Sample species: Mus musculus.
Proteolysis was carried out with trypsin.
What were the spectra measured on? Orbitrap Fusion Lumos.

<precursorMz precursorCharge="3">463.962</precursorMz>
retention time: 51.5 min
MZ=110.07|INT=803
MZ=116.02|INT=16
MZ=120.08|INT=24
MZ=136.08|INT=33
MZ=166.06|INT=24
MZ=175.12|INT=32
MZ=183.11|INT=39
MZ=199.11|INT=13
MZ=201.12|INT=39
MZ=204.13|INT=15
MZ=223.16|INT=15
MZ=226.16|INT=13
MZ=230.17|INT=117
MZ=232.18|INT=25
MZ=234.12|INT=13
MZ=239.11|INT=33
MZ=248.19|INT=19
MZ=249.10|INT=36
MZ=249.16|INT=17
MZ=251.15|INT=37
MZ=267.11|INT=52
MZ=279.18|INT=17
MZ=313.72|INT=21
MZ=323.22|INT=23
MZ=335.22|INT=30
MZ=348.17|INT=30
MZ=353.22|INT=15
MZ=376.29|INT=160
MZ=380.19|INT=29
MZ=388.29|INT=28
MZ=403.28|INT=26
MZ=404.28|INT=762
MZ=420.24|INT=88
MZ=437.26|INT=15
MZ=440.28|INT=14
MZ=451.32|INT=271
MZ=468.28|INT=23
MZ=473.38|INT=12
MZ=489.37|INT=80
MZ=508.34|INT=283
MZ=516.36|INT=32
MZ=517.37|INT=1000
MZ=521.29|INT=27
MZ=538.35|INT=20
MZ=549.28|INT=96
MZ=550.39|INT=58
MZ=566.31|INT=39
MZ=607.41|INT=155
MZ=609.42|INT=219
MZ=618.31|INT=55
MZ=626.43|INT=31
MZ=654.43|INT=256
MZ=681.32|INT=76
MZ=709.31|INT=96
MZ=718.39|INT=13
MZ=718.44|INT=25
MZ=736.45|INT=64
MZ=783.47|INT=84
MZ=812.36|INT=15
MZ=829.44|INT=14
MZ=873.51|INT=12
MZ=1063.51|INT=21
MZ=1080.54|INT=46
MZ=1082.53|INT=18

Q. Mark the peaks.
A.
451.32 → y1
226.16 → y1²⁺
508.34 → y2
607.41 → y3
736.45 → y4
873.51 → y5
437.26 → y5²⁺
404.28 → b1
517.37 → b2
654.43 → b3
783.47 → b4
718.44 → y4-H2O
376.29 → a1
489.37 → a2
626.43 → a3
223.16 → internal IH-CO
239.11 → internal HE-CO
249.10 → internal HE-H2O
251.15 → internal IH
267.11 → internal HE
380.19 → internal IHE
110.07 → imm(H)

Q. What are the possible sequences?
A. [+304.2071]-VIHEVGK[+304.2071] (near certain, 99%)

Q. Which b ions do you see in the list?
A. b1, b2, b3 and b4.

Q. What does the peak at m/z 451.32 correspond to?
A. For m/z 451.32, the assignment is y1: the last residue (K), charge 1+.